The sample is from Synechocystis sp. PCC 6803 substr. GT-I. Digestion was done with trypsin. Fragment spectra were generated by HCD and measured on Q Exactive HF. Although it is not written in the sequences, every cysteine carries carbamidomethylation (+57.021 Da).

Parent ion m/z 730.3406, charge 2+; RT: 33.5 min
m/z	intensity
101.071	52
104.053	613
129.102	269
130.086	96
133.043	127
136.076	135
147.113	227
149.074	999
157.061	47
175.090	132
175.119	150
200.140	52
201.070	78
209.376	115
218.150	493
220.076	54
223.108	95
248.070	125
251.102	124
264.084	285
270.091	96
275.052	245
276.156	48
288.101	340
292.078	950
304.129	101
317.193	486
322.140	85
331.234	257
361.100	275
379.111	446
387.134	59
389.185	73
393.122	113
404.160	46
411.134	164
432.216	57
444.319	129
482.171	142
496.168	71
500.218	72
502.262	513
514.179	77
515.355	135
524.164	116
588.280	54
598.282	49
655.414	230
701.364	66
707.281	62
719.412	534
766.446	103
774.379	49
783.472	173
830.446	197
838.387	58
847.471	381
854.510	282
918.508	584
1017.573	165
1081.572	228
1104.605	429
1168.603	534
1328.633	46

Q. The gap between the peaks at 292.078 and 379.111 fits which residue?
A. Subtraction gives 87.033, which matches the residue mass of serine (S) (87.032).

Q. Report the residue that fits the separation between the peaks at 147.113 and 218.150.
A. The gap equals 71.037 and corresponds to alanine (A), which has a residue mass of 71.037.

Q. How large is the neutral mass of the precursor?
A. Neutral mass: 1458.667 Da; formula: (m/z − 1.00728) × 2.

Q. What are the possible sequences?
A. MCSYAQGM[+15.9949]ALIAK [99%]

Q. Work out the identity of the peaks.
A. y1 147.113, y2 218.150, y3 331.234, y4 444.319, y5 515.355, y7 719.412, y8 847.471, y9 918.508, y10 1081.572, y11 1168.603, y12 1328.633, b2 292.078, b3 379.111, y1-H2O 129.102, y1-NH3 130.086, y2-H2O 200.140, y7-CH4SO 655.414, y8-CH4SO 783.472, y8-NH3 830.446, y9-CH4SO 854.510, y10-CH4SO 1017.573, y11-CH4SO 1104.605, b3-H2O 361.100, b4-H2O 524.164, a2 264.084, internal-CS-CO 220.076, internal-SY-CO 223.108, internal-CS 248.070, internal-SY 251.102, internal-SYA-H2O 304.129, internal-SYA 322.140, internal-GM[+15.9949]AL 389.185, internal-CSY-H2O 393.122, internal-AQGM[+15.9949] 404.160, internal-CSY 411.134, internal-CSYA 482.171, imm Q 101.071, imm M 104.053, imm C(cam) 133.043, imm Y 136.076

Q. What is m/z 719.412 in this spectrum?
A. m/z 719.412 is assigned as y7, that is, the last 7 residues (GMALIAK), charge 1+.

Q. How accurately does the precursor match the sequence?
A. Computed m/z 730.3407, giving -0.2 ppm error.

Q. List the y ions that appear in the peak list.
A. y1, y2, y3, y4, y5, y7, y8, y9, y10, y11 and y12.